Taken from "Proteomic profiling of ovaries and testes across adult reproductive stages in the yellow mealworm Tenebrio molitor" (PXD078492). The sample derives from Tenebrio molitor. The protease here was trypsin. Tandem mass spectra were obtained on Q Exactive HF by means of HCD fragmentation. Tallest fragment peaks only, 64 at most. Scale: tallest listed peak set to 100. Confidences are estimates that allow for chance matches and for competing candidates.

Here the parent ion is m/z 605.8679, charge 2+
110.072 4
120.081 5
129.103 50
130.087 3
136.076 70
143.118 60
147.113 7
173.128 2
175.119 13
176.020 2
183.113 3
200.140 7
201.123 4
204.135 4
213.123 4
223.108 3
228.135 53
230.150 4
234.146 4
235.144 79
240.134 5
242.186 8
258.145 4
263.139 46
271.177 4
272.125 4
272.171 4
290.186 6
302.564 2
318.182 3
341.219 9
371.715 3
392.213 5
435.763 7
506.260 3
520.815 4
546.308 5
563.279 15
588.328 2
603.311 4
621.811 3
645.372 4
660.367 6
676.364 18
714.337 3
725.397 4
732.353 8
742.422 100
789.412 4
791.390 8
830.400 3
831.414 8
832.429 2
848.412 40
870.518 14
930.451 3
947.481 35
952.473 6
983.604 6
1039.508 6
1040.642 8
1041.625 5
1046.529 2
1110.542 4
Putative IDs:
  [Carbamidomethyl]-LGLKPVTGVNR: 80%
Observed mass: 1209.721 Da
Fragment assignments: 175.119 y1, 645.372 y6, 742.422 y7, 371.715 y7²⁺, 870.518 y8, 435.763 y8²⁺, 983.604 y9, 520.815 y10²⁺, 228.135 b2, 341.219 b3, 725.397 y7-NH3, 143.118 a1, 200.140 a2, 240.134 int(VTG-H2O), 258.145 int(VTG)